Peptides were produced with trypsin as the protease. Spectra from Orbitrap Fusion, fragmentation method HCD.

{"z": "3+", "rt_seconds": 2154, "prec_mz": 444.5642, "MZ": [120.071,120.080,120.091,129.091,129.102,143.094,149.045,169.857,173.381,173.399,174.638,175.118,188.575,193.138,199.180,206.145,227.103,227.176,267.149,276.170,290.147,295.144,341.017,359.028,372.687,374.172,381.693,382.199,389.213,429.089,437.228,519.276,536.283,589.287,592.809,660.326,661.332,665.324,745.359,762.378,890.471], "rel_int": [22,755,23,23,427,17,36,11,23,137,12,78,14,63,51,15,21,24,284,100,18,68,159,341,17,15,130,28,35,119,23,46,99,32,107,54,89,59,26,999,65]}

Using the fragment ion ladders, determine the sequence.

The 3+ precursor at m/z 444.5642 corresponds to a neutral mass of 1330.671 Da.

y series from the C-terminal end, starting value H2O + H+ (19.018):
y1 175.118: +156.100 = R
y2 290.147: +115.029 = perhaps D
y3 389.213: +99.066 = V
y4 536.283: +147.070 = F
y5 665.324: +129.041 = E
y6 762.378: +97.054 = P
y7 890.471: +128.093 = K
Subtract the last y ion from the whole peptide (MH+): 441.21 = a gap (residues unknown)

The steps fix (441.21 Da)KPEFV(115.029 Da)R, where a mass stands for residues that they leave open.

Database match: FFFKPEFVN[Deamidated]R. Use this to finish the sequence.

The gap of 441.21 is FFF, calculated 441.205.
The gap of 115.029 is N[Deamidated], calculated 115.027.
The peptide's calculated mass is 1330.671 Da.

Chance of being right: 0.99
Fragment annotation:
762.378 y(6)
120.080 Imm-F
267.149 a(2)
381.693 y(6)(2+)
592.809 y(9)(2+)
276.170 int FK
536.283 y(4)
175.118 y(1)
295.144 b(2)
890.471 y(7)
665.324 y(5)
519.276 y(8)(2+)
389.213 y(3)
745.359 y(6)-NH3
437.228 y(7)-NH3(2+)
227.103 int PE
290.147 y(2)
372.687 y(6)-H2O(2+)
374.172 int PEF